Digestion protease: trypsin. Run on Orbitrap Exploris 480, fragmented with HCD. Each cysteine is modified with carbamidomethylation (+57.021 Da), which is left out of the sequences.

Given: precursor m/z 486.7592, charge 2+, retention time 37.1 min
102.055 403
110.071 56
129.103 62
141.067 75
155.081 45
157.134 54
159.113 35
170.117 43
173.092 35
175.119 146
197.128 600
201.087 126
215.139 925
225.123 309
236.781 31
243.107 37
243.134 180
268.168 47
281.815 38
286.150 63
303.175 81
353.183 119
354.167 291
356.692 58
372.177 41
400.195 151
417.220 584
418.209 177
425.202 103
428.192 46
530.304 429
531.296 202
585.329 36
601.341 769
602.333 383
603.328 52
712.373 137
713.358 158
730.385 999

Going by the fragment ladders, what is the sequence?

The precursor, m/z 486.7592 with charge state 2+, has neutral mass 971.504 Da.

y ladder (C-terminus first), start = water + proton (19.018):
y1 175.119: +156.101 = R
y2 303.175: +128.056 = Q
y3 417.220: +114.045 = N
y4 530.304: +113.084 = L/I
y5 601.341: +71.037 = A
y6 730.385: +129.044 = E
Intact peptide (MH+) less the final y ion: 242.13 = a gap that fits E + L/I, or K + N (order open)

b fragments, read from the N-terminus, starting with one proton (1.007):
b2 243.134: +242.127 = a gap that fits E + L/I, or K + N (order open)
b3 372.177: +129.043 = E

These steps get as far as {242.127}EALNQR, leaving the gaps open. Leu and Ile weigh the same, so both are written L.

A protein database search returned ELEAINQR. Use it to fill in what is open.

EL accounts for the 242.127 gap (calc. 242.127).
Calculated mass 971.504 Da; observed 971.504 Da.

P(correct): 99%
Ion assignments:
175.119	y1
303.175	y2
417.220	y3
530.304	y4
601.341	y5
730.385	y6
243.134	b2
372.177	b3
286.150	y2-NH3
400.195	y3-NH3
712.373	y6-H2O
713.358	y6-NH3
356.692	y6-H2O²⁺
225.123	b2-H2O
354.167	b3-H2O
425.202	b4-H2O
102.055	a1
215.139	a2
173.092	internal EA-CO
201.087	internal EA
243.107	internal NQ